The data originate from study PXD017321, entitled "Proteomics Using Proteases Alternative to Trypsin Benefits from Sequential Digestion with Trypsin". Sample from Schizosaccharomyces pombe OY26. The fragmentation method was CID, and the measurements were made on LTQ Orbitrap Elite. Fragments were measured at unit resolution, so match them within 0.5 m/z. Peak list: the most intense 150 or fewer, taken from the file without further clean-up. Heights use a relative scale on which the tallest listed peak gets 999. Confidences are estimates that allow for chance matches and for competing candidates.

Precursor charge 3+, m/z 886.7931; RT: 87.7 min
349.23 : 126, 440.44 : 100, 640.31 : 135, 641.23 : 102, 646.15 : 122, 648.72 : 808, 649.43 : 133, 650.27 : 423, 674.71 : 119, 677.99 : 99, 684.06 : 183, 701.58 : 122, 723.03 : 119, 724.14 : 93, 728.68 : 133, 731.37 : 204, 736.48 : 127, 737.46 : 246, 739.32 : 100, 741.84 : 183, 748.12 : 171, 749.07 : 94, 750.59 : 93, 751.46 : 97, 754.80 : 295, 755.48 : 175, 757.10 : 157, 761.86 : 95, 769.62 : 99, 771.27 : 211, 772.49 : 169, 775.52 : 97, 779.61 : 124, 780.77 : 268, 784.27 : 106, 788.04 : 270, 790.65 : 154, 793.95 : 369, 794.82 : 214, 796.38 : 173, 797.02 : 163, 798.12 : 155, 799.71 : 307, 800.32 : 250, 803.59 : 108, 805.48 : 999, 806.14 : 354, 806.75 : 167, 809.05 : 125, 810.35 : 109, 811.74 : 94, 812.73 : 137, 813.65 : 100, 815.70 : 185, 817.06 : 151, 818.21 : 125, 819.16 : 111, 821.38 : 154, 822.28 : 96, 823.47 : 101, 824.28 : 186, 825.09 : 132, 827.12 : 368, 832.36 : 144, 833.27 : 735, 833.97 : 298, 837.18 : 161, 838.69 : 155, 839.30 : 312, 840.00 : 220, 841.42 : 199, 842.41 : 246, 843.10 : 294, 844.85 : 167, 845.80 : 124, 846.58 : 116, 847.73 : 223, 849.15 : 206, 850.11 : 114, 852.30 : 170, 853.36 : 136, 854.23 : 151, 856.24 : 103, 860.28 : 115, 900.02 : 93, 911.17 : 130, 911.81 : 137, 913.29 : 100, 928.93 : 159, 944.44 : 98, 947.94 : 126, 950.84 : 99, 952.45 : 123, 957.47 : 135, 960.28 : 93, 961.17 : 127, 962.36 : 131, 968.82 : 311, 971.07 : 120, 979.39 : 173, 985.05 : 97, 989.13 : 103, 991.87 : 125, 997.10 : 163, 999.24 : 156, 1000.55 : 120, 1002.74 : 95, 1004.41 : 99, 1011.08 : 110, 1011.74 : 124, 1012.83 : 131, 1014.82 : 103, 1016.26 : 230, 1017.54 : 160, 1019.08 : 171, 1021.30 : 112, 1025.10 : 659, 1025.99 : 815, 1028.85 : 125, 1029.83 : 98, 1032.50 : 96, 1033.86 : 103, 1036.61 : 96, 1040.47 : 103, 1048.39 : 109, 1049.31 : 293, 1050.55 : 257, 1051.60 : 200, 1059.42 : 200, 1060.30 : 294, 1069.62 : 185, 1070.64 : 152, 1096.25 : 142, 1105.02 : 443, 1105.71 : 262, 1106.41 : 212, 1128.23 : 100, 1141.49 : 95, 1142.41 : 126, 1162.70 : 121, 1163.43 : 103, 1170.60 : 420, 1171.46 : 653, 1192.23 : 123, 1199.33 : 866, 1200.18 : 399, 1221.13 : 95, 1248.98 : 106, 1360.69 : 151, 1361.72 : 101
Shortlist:
1. DLRNKELSITKPLTPDNIC[Carbamidomethyl]MGVGS (prob. 0.99)
Modified residues: carbamidomethylation on C19
Chemical formula: C112H192N32O38S2
Monoisotopic mass: 2657.3517 Da
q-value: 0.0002
Protein: Histidinol-phosphate aminotransferase (his3, P36605)
Position in protein: 66-89
Organism: Schizosaccharomyces pombe
Precursor neutral mass: 2657.357 Da
Residues the ladder does not order: D1-I9, T10-K11, P12-T14, D16-N17, M20-G21, V22-S24
Explained peaks: b11^2+ = 650.27; b21^3+ = 799.71; b14^2+ = 805.48; b15^2+ = 854.23; y9 = 952.45; b17^2+ = 968.82; b18^2+ = 1025.10; y10 = 1049.31; b9 = 1069.62; b9 isotope = 1070.64; b19^2+ = 1105.02; b10 or b20^2+ = 1170.60; b21^2+ = 1199.33; y13 = 1360.69; y13 isotope = 1361.72